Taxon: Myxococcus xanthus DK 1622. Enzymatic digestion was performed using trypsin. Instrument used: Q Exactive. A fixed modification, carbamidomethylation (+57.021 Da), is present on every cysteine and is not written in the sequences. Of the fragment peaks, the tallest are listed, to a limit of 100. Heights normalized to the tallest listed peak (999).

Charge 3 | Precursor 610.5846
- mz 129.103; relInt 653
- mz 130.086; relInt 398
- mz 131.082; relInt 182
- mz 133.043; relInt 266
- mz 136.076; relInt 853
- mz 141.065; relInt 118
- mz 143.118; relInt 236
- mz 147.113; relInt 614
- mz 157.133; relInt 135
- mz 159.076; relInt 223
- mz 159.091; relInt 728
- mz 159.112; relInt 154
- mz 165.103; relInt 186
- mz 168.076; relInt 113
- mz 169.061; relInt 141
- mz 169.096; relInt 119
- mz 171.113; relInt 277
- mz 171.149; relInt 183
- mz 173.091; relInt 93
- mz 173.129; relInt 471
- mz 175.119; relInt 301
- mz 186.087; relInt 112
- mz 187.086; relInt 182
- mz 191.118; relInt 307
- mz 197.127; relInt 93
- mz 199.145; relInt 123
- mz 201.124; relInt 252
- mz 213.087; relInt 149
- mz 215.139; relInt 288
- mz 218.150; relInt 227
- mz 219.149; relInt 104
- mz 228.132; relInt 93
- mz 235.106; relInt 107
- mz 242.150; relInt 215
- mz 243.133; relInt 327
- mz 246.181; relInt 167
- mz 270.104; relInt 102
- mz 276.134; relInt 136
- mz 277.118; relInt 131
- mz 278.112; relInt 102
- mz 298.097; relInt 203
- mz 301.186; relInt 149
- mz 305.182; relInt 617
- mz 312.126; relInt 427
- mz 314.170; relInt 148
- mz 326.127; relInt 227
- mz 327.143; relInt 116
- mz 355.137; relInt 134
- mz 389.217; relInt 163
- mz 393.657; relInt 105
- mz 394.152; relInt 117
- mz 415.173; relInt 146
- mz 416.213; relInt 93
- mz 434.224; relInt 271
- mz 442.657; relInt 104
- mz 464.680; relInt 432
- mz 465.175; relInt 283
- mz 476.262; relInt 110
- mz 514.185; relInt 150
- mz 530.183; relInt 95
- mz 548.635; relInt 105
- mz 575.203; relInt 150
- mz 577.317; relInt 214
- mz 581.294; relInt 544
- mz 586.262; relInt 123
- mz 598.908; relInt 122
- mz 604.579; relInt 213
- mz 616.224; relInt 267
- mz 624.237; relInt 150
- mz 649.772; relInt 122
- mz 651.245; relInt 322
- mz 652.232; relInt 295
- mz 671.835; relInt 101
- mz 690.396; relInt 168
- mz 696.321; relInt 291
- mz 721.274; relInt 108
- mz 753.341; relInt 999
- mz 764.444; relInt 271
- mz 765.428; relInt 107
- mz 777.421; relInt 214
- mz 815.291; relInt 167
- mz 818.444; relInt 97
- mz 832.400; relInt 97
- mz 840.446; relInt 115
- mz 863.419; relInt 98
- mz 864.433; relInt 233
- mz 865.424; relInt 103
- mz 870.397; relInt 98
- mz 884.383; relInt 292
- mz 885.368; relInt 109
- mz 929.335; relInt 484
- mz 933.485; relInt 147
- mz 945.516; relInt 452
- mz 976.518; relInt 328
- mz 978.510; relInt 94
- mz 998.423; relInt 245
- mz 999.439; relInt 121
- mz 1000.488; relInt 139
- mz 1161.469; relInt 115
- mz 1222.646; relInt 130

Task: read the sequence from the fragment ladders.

Neutral precursor mass: 1828.732 Da, from m/z 610.5846 at charge 3+.

Stepping through the y ions from the C-terminus, beginning from water plus a proton (19.018):
y1 147.113: +128.095 = K
y2 218.150: +71.037 = A
y3 305.182: +87.032 = S
y4 434.224: +129.042 = E
y5 581.294: +147.070 = F
y6 696.321: +115.027 = D
y7 753.341: +57.020 = G
y8 884.383: +131.042 = M
y9 998.423: +114.040 = N
How far from the last y ion to MH+? 831.32 = a gap, not read here

From these steps alone: {831.32}NMGDFESAK.

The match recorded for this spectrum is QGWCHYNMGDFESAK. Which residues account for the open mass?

831.32: QGWC[Carbamidomethyl]HY, 831.312 by calculation
Calculated mass 1828.730 Da; observed 1828.732 Da.

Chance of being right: 99%
Labelled peaks:
147.113	y1
218.150	y2
305.182	y3
434.224	y4
581.294	y5
696.321	y6
753.341	y7
884.383	y8
998.423	y9
649.772	y11 2+
186.087	b2
129.103	y1-H2O
130.086	y1-NH3
201.124	y2-NH3
416.213	y4-H2O
721.274	y12-NH3 2+
168.076	b2-H2O
169.061	b2-NH3
355.137	b3-NH3
514.185	b4-H2O
651.245	b5-H2O
652.232	b5-NH3
326.127	b5-H2O 2+
815.291	b6-NH3
929.335	b7-NH3
464.680	b7-H2O 2+
465.175	b7-NH3 2+
616.224	b10-H2O 2+
604.579	parent-H2O 3+
131.082	internal-SA-CO
141.065	internal-SA-H2O
159.076	internal-SA
270.104	internal-CH-CO
277.118	internal-FE
278.112	internal-YN
298.097	internal-CH
415.173	internal-HYN
575.203	internal-CHYN
133.043	imm(C(cam))
136.076	imm(Y)
159.091	imm(W)